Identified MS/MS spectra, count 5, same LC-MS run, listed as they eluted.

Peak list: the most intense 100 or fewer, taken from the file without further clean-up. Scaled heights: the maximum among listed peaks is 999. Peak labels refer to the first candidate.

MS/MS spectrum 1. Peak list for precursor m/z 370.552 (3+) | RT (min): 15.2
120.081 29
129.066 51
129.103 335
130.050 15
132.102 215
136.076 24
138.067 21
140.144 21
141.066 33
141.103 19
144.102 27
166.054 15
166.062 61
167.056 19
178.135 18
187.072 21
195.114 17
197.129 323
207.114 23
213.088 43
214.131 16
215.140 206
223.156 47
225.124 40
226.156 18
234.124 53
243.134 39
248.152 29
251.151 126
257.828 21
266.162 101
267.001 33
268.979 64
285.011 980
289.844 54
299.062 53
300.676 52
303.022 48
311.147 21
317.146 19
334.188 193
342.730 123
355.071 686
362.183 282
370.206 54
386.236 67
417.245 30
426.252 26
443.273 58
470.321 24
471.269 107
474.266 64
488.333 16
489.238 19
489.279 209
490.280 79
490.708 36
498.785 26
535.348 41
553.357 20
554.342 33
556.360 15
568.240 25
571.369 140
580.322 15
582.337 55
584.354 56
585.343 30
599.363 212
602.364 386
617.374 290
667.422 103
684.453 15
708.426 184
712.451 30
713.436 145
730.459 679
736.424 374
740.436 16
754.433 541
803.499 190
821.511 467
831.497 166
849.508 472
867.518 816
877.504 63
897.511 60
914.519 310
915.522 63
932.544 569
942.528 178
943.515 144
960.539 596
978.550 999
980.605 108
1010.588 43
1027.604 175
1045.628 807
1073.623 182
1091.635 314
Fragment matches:
132.10 → y1
474.27 → y4
602.36 → y5
730.46 → y6
867.52 → y7
289.84 → y7³⁺
980.61 → y8
243.13 → b2
849.51 → b7
978.55 → b8
584.35 → y5-H2O
712.45 → y6-H2O
713.44 → y6-NH3
225.12 → b2-H2O
362.18 → b3-H2O
831.50 → b7-H2O
960.54 → b8-H2O
215.14 → a2
821.51 → a7
470.32 → internal KKRG
471.27 → internal KRGE
Best candidate: ELHKKRGEL (prob. 99%)
Formula: C48H84N16O14 | Explained intensity: 38% | Bonds covered: 7 of 8 | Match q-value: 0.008 | Taxon: Homo sapiens | Order not shown by the fragments: R6-G7

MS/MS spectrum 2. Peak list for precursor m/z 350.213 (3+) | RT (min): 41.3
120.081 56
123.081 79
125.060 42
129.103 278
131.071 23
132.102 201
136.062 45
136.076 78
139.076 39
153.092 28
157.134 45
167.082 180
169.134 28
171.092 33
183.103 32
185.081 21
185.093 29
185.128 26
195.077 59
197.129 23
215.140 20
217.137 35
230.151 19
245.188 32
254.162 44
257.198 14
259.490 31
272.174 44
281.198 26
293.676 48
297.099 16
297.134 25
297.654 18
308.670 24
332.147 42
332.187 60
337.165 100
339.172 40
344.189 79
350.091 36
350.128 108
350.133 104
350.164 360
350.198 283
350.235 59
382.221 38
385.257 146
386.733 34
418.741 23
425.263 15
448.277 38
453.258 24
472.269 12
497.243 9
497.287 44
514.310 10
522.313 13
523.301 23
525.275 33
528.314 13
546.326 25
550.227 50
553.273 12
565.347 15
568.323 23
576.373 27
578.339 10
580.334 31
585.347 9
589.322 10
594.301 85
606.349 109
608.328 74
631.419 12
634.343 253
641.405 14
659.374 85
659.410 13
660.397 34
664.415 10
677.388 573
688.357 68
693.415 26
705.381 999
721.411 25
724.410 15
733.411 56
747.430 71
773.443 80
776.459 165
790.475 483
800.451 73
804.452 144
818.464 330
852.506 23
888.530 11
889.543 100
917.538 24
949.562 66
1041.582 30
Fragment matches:
132.10 → y1
245.19 → y2
724.41 → y6
852.51 → y7
949.56 → y8
197.13 → b2
733.41 → b6
804.45 → b7
917.54 → b8
578.34 → b5-H2O
169.13 → a2
776.46 → a7
889.54 → a8
Best candidate: VPKRDHALL (prob. 90%)
Formula: C47H81N15O12 | Explained intensity: 11% | Bonds covered: 6 of 8 | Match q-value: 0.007 | Taxon: Homo sapiens | Order not shown by the fragments: R4-H6

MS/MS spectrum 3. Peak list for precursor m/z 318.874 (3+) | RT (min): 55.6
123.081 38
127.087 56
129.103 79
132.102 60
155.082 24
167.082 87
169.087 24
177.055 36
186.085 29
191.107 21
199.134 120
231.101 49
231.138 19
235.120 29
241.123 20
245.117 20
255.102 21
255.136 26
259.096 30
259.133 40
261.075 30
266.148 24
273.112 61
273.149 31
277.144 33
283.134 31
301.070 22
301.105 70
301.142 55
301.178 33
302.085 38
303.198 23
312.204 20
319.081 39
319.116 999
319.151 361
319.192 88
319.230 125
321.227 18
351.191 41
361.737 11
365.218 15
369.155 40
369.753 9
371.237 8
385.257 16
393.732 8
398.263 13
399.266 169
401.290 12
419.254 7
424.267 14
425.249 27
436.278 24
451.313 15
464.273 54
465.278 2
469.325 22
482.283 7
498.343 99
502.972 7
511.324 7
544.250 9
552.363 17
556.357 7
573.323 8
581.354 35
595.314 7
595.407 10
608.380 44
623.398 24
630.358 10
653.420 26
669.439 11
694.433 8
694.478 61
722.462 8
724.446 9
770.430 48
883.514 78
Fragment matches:
132.10 → y1
155.08 → b2
424.27 → b4
552.36 → b5
623.40 → b6
312.20 → b6²⁺
722.46 → b7
361.74 → b7²⁺
669.44 → y6-H2O
303.20 → b6-H2O²⁺
127.09 → a2
595.41 → a6
694.48 → a7
Best candidate: GPLRKAVTL (prob. 90%)
Formula: C43H79N13O11 | Explained intensity: 9% | Bonds covered: 6 of 8 | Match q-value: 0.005 | Taxon: Homo sapiens | Order not shown by the fragments: G1-P2, L3-R4

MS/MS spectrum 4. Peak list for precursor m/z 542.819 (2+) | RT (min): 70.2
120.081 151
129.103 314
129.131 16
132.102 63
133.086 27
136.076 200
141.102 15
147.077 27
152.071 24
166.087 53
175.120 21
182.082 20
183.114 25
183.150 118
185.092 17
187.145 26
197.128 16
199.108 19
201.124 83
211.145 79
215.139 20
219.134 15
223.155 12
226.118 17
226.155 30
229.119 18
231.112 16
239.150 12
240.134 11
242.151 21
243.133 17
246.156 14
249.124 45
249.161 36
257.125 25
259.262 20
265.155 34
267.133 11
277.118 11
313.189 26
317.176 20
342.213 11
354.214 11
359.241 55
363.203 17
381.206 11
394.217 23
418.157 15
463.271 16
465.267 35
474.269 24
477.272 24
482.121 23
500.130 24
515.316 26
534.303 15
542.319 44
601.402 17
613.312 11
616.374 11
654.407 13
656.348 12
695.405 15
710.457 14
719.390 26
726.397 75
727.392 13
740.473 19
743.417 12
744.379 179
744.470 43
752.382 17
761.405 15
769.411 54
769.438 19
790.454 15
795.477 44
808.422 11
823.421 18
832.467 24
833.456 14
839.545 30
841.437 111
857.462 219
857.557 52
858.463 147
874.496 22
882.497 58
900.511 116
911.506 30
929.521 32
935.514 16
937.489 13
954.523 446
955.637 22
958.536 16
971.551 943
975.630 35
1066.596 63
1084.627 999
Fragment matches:
132.10 → y1
359.24 → y3
474.27 → y4
761.41 → y6
381.21 → y6²⁺
874.50 → y7
971.55 → y8
211.15 → b2
726.40 → b6
882.50 → b7
477.27 → b8²⁺
342.21 → y3-NH3
744.38 → y6-NH3
857.46 → y7-NH3
954.52 → y8-NH3
183.15 → a2
534.30 → parent-NH3²⁺
1084.63 → parent
613.31 → internal PLMRD
769.41 → internal PLMRDR
858.46 → y7-NH3+i
Best candidate: IPLMRDRAL (prob. 99%)
Formula: C47H85N15O12S | Explained intensity: 58% | Bonds covered: 7 of 8 | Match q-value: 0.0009 | Taxon: Homo sapiens | Order not shown by the fragments: M4-R5

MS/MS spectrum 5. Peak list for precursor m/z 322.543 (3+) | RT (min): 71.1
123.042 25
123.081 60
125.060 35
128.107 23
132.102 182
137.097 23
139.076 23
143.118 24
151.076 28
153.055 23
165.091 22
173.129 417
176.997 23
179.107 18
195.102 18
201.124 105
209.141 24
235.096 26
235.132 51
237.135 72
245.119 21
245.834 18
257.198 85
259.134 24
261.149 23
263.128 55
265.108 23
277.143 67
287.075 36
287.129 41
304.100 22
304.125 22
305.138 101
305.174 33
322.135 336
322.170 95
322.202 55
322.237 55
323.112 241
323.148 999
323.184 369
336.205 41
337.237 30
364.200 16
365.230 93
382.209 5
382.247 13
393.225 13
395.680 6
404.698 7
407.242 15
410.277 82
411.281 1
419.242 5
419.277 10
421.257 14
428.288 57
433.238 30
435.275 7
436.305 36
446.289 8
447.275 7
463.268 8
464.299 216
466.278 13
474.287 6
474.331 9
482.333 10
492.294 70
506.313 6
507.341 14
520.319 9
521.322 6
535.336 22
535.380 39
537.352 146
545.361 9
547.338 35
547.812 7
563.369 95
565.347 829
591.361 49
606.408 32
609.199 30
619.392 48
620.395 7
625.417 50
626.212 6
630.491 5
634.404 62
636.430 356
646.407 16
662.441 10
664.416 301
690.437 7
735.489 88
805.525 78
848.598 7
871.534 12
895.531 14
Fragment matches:
132.10 → y1
201.12 → b2
428.29 → b4
565.35 → b5
664.42 → b6
382.25 → b7²⁺
410.28 → b4-H2O
547.34 → b5-H2O
646.41 → b6-H2O
173.13 → a2
537.35 → a5
209.14 → internal VH-CO
237.14 → internal VH
336.21 → internal VHV
365.23 → internal KVH
407.24 → internal HVVA
435.28 → internal VHVV
464.30 → internal VKVH
411.28 → b4-H2O+i
Best candidate: TVKVHVVAL (prob. 99%)
Formula: C45H80N12O11 | Explained intensity: 37% | Bonds covered: 6 of 8 | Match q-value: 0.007 | Taxon: Homo sapiens | Order not shown by the fragments: T1-V2, K3-V4

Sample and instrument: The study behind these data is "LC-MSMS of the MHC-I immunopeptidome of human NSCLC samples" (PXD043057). Species of origin: Homo sapiens. Frozen tumor tissue homogenized in CHAPS lysis buffer; MHC I complexes immunoprecipitated with W6/32 antibody beads, acid-eluted, peptides desalted on C18 stage tips; label-free nanoLC-MS/MS (C18, positive mode) on Q Exactive HF or Orbitrap Exploris 480. The peptides under study were measured in the absence of a protease digestion step.